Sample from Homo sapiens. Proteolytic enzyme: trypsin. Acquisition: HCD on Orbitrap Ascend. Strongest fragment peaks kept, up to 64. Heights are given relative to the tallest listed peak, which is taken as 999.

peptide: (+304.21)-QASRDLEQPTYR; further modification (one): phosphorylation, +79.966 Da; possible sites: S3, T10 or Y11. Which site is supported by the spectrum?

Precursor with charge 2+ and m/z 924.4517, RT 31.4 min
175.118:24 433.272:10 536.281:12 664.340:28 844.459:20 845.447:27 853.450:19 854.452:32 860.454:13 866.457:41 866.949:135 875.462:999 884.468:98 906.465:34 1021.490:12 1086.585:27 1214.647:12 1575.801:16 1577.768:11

Modification site S3, peptide (+304.21)-QAS(+79.97)RDLEQPTYR. The modification must be on S3, not on T10, to fit y5+ at 664.340, y7+ at 906.465 and y8+ at 1021.490. S3, not Y11, is consistent with y5+ at 664.340, y7+ at 906.465 and y8+ at 1021.490.

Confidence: high, 99%
Fragment assignments:
- y1+, 175.118
- b1+, 433.272
- y4+, 536.281
- y5+, 664.340
- b5-H3PO4+, 844.459
- precursor-H3PO4++, 875.462
- y7+, 906.465
- y8+, 1021.490
- b7-H3PO4+, 1086.585
- b8-H3PO4+, 1214.647
- b11-H3PO4+, 1575.801